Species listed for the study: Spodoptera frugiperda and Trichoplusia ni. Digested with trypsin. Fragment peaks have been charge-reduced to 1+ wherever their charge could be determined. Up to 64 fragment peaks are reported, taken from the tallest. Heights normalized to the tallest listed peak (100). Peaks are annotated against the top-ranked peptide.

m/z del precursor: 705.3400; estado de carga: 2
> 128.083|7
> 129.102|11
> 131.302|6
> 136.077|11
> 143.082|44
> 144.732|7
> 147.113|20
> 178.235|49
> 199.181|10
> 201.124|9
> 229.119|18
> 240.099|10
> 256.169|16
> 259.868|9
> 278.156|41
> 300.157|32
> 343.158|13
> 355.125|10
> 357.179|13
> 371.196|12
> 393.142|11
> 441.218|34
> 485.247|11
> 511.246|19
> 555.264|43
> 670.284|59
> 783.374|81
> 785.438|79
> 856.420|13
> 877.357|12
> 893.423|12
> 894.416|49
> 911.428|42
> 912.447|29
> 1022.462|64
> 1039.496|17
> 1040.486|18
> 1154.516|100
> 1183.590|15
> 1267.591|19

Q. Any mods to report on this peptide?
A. No modification to report.

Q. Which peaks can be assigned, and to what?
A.
147.11	y(1)
278.16	y(2)
441.22	y(3)
555.26	y(4)
670.28	y(5)
783.37	y(6)
911.43	y(7)
1039.50	y(8)
1154.52	y(9)
1267.59	y(10)
143.08	b(2)
256.17	b(3)
371.20	b(4)
129.10	y(1)-H2O
893.42	y(7)-H2O
894.42	y(7)-NH3
1022.46	y(8)-NH3
511.25	y(8)-H2O(2+)
201.12	int. LD-CO
229.12	int. LD
300.16	int. ALD
357.18	int. LDQ
393.14	int. DNY
136.08	imm. Y

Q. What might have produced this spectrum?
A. AALDQQLDNYMK - near certain

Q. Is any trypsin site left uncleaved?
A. There are none.

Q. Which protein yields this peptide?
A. Chromatin target of PRMT1 protein-like (LOC113501907, A0A7E5WEB1, Trichoplusia ni), residues 244 to 255.

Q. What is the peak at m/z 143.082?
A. It is b(2) at m/z 143.082: the first 2 residues (AA), charge 1+.